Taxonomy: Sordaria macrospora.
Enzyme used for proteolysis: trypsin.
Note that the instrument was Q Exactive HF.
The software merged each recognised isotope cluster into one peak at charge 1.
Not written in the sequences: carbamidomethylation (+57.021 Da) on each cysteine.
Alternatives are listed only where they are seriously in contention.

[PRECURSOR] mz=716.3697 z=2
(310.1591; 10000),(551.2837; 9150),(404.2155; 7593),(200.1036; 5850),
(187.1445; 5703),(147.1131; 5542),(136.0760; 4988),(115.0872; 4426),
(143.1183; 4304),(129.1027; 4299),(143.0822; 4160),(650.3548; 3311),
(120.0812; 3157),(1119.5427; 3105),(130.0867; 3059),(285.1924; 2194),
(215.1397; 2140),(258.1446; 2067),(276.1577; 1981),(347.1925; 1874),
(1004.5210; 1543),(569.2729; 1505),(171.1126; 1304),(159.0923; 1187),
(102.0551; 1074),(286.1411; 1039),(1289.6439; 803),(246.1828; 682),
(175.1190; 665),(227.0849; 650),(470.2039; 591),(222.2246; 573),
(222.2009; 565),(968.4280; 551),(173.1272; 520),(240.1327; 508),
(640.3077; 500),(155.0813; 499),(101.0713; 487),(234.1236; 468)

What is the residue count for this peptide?
Peptide length = 12 residues.

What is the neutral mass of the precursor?
Take the m/z, subtract 1.00728, multiply what remains by 2, and you get 1430.725 Da.

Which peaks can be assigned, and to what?
147.11 -> y1+; 276.16 -> y2+; 347.19 -> y3+; 404.22 -> y4+; 551.28 -> y5+; 650.35 -> y6+; 1004.52 -> y7+; 1119.54 -> y8+; 1289.64 -> y10+; 143.08 -> b2+; 200.10 -> b3+; 129.10 -> y1-H2O+; 130.09 -> y1-NH3+; 258.14 -> y2-H2O+; 115.09 -> a2+; 143.12 -> int(GL-CO); 171.11 -> int(GL); 286.14 -> int(GLD); 569.27 -> int(DK[Biotin]V); 102.06 -> E immonium; 120.08 -> F immonium

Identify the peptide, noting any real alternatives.
AAGLDK[Biotin]VFGAEK (0.90)